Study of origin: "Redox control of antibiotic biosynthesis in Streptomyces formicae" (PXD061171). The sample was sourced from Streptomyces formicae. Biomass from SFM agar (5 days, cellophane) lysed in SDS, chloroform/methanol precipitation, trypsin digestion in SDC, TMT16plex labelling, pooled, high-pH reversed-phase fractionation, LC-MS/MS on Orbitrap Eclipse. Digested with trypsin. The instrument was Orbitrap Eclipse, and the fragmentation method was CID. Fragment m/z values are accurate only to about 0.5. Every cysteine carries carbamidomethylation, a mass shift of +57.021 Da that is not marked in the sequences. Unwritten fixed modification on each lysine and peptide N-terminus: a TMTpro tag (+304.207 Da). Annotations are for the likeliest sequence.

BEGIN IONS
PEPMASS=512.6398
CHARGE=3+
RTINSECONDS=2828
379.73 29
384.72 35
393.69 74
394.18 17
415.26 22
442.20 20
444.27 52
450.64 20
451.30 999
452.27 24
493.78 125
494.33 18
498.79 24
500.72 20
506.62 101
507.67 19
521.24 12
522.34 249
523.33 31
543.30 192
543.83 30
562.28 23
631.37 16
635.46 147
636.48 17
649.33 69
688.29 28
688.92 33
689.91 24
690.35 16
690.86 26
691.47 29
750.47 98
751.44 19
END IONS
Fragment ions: 393.69 (b_5²⁺), 444.27 (y_5²⁺), 451.30 (y_1), 452.27 (y_1 iso1), 506.62 (precursor-H2O³⁺), 522.34 (y_2), 523.33 (y_2 iso1), 543.30 (b_8²⁺), 562.28 (b_3), 635.46 (y_3), 636.48 (y_3 iso1), 649.33 (b_4), 750.47 (y_4), 751.44 (y_4 iso1)
Peptide call: GTVSHDLAK, 0.99
PTMs: only the fixed ones; Chemical formula: C55[13C]14H116N14[15N]4O20; Share of listed intensity explained: 79%; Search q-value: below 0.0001